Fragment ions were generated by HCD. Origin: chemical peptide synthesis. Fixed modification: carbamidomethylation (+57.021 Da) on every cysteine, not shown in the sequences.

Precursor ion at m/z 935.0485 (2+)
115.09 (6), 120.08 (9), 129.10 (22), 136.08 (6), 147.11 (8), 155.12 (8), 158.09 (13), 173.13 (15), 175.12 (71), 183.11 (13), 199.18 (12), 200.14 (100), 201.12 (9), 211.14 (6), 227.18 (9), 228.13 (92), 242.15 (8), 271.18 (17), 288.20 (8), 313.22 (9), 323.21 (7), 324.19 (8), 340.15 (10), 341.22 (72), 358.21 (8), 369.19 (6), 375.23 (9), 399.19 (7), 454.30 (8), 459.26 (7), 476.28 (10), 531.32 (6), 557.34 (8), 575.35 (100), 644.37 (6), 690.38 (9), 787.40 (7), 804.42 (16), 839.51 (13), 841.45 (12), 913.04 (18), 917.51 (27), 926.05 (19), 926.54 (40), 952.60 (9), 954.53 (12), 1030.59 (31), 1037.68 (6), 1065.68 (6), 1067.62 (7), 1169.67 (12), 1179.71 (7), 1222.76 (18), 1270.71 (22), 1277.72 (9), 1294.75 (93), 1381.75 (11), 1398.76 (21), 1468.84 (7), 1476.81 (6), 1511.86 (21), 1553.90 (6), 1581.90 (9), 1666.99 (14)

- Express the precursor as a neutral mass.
  1868.082 Da, i.e. (m/z − 1.00728) × 2.

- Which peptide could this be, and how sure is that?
  NLLLQTRLINDVTSIR
P(correct): 99%
Next best: none

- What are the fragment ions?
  {"175.12": "y1", "288.20": "y2", "375.23": "y3", "476.28": "y4", "575.35": "y5", "690.38": "y6", "804.42": "y7", "917.51": "y8", "459.26": "y8²⁺", "1030.59": "y9", "644.37": "y11²⁺", "228.13": "b2", "341.22": "b3", "454.30": "b4", "839.51": "b7", "952.60": "b8", "1065.68": "b9", "1179.71": "b10", "1294.75": "b11", "1581.90": "b14", "158.09": "y1-NH3", "271.18": "y2-NH3", "358.21": "y3-NH3", "557.34": "y5-H2O", "787.40": "y7-NH3", "1169.67": "y10-NH3", "1270.71": "y11-NH3", "1398.76": "y12-NH3", "1511.86": "y13-NH3", "323.21": "b3-H2O", "324.19": "b3-NH3", "1277.72": "b11-NH3", "200.14": "a2", "313.22": "a3", "1037.68": "a9", "1553.90": "a14", "926.05": "precursor-H2O²⁺", "926.54": "precursor-NH3²⁺", "173.13": "int VT-CO", "183.11": "int VT-H2O", "199.18": "int LL-CO", "201.12": "int VT", "227.18": "int LL", "242.15": "int LQ"}